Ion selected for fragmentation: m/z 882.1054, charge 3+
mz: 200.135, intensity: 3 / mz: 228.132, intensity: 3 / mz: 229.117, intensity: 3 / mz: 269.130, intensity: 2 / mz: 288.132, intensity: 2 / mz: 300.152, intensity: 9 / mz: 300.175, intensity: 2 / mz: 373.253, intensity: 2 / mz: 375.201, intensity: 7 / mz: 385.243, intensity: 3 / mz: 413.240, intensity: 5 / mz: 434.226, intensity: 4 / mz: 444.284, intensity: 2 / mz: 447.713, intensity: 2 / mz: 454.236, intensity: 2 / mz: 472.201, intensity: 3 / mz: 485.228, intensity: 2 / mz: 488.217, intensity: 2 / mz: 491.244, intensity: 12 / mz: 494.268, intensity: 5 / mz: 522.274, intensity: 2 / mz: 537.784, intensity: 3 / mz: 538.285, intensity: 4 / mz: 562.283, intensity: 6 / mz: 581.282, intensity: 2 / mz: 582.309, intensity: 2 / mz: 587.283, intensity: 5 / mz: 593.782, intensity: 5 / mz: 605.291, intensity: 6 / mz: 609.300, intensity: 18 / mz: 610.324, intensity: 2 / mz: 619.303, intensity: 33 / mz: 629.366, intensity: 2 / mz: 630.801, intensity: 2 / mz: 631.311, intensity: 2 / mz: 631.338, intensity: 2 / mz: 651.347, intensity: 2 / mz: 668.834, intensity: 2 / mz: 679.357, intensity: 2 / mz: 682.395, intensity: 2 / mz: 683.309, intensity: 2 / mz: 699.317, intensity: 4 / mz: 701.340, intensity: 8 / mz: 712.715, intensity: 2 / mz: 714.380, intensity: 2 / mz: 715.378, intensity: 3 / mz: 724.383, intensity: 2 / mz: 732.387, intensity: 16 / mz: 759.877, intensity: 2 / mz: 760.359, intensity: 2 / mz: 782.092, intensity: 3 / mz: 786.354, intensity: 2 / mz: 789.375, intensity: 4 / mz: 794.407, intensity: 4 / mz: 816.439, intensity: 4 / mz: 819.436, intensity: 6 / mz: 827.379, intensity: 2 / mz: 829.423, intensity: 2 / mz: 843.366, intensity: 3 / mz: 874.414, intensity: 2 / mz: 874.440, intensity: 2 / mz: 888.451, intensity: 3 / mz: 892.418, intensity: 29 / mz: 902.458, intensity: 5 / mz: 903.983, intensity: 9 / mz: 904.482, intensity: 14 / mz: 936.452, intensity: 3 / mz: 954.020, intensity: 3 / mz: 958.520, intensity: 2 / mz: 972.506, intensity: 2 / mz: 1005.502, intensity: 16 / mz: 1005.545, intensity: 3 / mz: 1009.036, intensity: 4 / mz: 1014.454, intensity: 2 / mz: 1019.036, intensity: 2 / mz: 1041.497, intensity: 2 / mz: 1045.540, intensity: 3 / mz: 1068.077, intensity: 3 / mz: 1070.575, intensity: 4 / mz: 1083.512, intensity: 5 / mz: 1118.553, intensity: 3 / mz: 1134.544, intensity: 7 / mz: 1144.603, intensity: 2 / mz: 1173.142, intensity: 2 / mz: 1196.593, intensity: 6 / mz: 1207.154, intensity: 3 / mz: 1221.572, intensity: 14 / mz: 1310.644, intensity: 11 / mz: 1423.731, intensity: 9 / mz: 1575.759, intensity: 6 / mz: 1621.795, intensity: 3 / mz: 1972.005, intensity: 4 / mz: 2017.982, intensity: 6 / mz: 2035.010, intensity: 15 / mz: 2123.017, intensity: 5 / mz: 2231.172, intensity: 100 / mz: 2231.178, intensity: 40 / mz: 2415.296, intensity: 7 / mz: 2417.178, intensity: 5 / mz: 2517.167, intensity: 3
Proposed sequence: NIFFSPLSVSM(+15.99)ALSELC(+57.02)LGAGGETK (prob. 0.99)
Chemical formula: C116H186N28O38S2
Mass error: +0.7 ppm
Share of listed intensity explained: 38%
Bonds covered: 16 of 24
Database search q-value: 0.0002
Neutral mass: 2643.294 Da
Residues whose order the peaks leave open: N1-I2, P6-L7, S8-V9, S10-A12, G22-K25
Matched peaks: 434.23 y4 | 491.24 y5 | 562.28 y6 | 619.30 y7 | 732.39 y8 | 892.42 y9 | 1005.50 y10 | 1134.54 y11 | 1221.57 y12 | 2123.02 y21 | 2417.18 y23 | 228.13 b2 | 375.20 b3 | 522.27 b4 | 609.30 b5 | 819.44 b7 | 1005.55 b9 | 1310.64 b12 | 1423.73 b13 | 714.38 y8-H2O | 874.41 y9-H2O | 1575.76 y16-CH4SO | 1972.01 y20-CH4SO | 2017.98 y20-H2O | 888.45 b8-H2O | 1621.80 b15-H2O | 631.31 internal PLSVSM(+15.99)
Likely also present: VEALPVEVPEHIATLSFETHAVVR (3+, m/z 881.81): 229.12 b2 | 373.25 y3 | 413.24 b4 | 682.40 y6 | 1045.54 y9 | 2231.18 y20 | 2415.30 y22

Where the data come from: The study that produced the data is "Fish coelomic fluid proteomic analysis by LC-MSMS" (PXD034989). Digestion was done with trypsin. Note that the instrument was timsTOF Pro.